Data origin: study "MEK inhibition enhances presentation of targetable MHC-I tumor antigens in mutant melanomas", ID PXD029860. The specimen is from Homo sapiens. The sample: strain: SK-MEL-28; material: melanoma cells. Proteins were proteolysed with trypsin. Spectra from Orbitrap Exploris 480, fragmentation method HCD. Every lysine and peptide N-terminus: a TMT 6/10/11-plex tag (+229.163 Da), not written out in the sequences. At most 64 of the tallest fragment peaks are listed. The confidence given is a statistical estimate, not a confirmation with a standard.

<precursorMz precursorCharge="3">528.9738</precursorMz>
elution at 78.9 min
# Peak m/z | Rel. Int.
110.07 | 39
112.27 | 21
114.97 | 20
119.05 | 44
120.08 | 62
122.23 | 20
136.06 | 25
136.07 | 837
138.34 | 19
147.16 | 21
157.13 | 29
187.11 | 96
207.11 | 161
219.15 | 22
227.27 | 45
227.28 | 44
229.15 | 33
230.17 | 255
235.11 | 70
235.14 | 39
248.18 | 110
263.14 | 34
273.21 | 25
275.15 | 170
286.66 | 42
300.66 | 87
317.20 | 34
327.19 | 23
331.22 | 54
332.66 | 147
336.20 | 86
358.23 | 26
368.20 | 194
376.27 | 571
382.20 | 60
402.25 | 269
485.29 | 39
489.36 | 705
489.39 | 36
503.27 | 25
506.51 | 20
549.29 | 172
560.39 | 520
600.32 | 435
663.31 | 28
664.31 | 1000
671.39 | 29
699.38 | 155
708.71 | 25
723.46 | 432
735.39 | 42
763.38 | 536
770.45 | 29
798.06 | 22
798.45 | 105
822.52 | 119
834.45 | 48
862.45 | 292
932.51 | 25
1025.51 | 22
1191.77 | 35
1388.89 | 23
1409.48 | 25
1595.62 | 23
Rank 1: TAM[Oxidation]DVVYALK
Probability correct: 0.99
Modified residues: oxidation on M3; Elemental formula: C66[13C]8H123N13[15N]2O20S; Error: -0.2 ppm; Explained intensity: 79%; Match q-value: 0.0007; Termini: one end was not made by the enzyme
Annotated peaks: Imm-Y at 136.07, internal-YA-CO at 207.11, cleaved tag at 230.17, internal-YA at 235.11, internal-VY-CO at 235.14, internal-VY at 263.14, b1 at 331.22, y1 at 376.27, b2 at 402.25, b3-CH4SO at 485.29, y2 at 489.36, b3 at 549.29, y3 at 560.39, b4-CH4SO at 600.32, b4 at 664.31, b5-CH4SO at 699.38, y4 at 723.46, a5 at 735.39, b5 at 763.38, b6-CH4SO at 798.45, y5 at 822.52, a6 at 834.45, b6 at 862.45, b7 at 1025.51